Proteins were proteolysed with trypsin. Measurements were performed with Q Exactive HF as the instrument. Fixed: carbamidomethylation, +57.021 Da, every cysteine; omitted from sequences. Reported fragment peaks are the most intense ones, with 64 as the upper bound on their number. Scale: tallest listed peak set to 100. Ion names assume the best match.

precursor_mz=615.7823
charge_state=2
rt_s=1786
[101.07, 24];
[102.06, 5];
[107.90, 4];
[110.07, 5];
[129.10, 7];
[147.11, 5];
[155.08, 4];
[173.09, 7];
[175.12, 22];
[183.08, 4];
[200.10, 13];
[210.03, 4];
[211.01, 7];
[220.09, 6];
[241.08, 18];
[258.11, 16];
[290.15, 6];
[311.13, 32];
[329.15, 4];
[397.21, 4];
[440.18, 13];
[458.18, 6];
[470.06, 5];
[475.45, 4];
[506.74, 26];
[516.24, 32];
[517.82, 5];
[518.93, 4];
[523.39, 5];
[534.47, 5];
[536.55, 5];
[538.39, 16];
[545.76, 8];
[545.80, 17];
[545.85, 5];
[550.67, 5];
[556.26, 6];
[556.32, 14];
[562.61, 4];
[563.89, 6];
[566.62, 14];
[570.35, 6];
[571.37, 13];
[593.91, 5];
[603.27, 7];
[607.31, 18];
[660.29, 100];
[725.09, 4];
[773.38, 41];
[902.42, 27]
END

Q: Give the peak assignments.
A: 101.07: Imm-Q; 102.06: a1; 173.09: a2; 175.12: y1; 183.08: b2-H2O; 200.10: int AQ; 258.11: int QE; 290.15: y2; 311.13: b3-H2O; 329.15: b3; 440.18: b4-H2O; 458.18: b4; 506.74: y9-H2O^2; 516.24: y4; 603.27: y5; 660.29: y6; 773.38: y7; 902.42: y8

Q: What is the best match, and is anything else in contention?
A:
- EAQELGSPEDR	very strong

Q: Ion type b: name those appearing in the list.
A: b3 and b4.

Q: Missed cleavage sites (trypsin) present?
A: The peptide contains none.

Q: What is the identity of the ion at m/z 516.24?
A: It is y4 at m/z 516.24: the last 4 residues (PEDR), charge 1+.

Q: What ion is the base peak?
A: m/z 660.29 is identified as y6, representing the last 6 residues (GSPEDR), charge 1+.